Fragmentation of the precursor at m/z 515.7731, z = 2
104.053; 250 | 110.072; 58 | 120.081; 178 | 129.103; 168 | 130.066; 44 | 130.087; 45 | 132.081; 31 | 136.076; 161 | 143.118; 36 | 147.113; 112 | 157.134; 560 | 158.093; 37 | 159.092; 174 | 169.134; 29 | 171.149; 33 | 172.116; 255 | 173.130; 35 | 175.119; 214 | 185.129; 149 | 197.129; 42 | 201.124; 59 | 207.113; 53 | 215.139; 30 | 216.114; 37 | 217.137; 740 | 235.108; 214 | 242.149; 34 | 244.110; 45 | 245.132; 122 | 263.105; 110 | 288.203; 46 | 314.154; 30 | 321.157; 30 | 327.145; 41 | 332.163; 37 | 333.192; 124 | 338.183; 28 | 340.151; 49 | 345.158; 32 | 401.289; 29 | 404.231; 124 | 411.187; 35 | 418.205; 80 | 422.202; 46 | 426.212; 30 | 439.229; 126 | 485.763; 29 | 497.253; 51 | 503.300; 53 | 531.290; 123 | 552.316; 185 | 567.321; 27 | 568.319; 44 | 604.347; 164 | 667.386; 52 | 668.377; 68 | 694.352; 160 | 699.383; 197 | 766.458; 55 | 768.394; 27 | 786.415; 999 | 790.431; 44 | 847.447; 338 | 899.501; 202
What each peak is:
y1: 175.12
y2: 338.18
y3: 439.23
y4: 552.32
y5: 699.38
y6: 786.42
y7: 899.50
b2: 245.13
b3: 332.16
y1-NH3: 158.09
y2-NH3: 321.16
y3-NH3: 422.20
b3-H2O: 314.15
a2: 217.14
int(LS-CO): 173.13
int(LT-H2O): 197.13
int(LS): 201.12
int(SF-CO): 207.11
int(LT): 215.14
int(SF): 235.11
M immonium: 104.05
F immonium: 120.08
Y immonium: 136.08
Proposed peptide: MLSFLTYR (confident)
Calculated mass: 1029.5317 Da; Precursor mass error: -0.1 ppm; Intensity explained: 52%; Backbone bonds with an ion: 7 of 7; Measured neutral mass: 1029.532 Da

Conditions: The sample comes from Trypanosoma brucei. Sample conditions: material: cells; time: bloodstream form. Digestion of the proteins employed trypsin. These spectra were measured on Q Exactive. Note that fragments of known charge are reported as if singly charged.